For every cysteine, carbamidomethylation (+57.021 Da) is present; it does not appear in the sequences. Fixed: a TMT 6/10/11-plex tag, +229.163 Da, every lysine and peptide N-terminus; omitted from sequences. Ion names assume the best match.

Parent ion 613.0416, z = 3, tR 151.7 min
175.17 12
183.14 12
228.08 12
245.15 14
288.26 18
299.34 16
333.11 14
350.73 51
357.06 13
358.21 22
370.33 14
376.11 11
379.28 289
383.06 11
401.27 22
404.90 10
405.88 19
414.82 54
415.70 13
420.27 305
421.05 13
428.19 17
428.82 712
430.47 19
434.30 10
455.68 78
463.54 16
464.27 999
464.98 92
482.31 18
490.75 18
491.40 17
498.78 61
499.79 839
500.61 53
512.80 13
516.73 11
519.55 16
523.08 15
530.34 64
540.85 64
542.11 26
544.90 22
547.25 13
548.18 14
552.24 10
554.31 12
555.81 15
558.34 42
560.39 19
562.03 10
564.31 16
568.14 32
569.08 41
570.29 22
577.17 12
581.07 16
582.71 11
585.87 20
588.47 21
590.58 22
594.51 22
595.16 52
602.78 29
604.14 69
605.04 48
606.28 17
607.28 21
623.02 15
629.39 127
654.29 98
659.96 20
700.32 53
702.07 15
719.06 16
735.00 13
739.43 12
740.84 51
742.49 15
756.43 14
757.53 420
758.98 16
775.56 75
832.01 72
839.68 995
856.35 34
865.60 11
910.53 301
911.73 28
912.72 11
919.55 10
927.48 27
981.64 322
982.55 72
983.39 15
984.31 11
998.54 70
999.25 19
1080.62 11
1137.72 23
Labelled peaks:
- 379.28: b7²⁺
- 401.27: y3
- 428.82: b8²⁺
- 464.27: b9²⁺
- 499.79: b10²⁺
- 530.34: y4
- 540.85: y10²⁺
- 558.34: b4
- 629.39: y5 or b5
- 654.29: b13²⁺
- 700.32: b6
- 757.53: b7
- 775.56: b15²⁺
- 832.01: b16²⁺
- 839.68: y7
- 910.53: y8
- 911.73: y8 M+1
- 927.48: b9
- 981.64: y9
- 982.55: y9 M+1
- 998.54: b10
- 1137.72: y11
ID: SALGAAGVAAPLVELLR, probability 0.99
Mass error: -0.3 ppm | Share of listed intensity explained: 74% | Backbone bonds with an ion: 10 of 16 | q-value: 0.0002 | Protein match: Uncharacterized protein (PAPYR_4855, A0ABQ8UMS7) | Measured neutral mass: 1836.103 Da

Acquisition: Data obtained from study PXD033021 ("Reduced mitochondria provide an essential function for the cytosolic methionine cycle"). The sample was prepared from Paratrimastix pyriformis. Sample details: material: cells; tmt channels: differential centrifugation subcellular fractions (LOPIT). Enzyme used for proteolysis: trypsin. MS2 spectra: CID, acquired on Orbitrap Fusion. Low-resolution MS/MS; allow 0.5 m/z on fragment masses.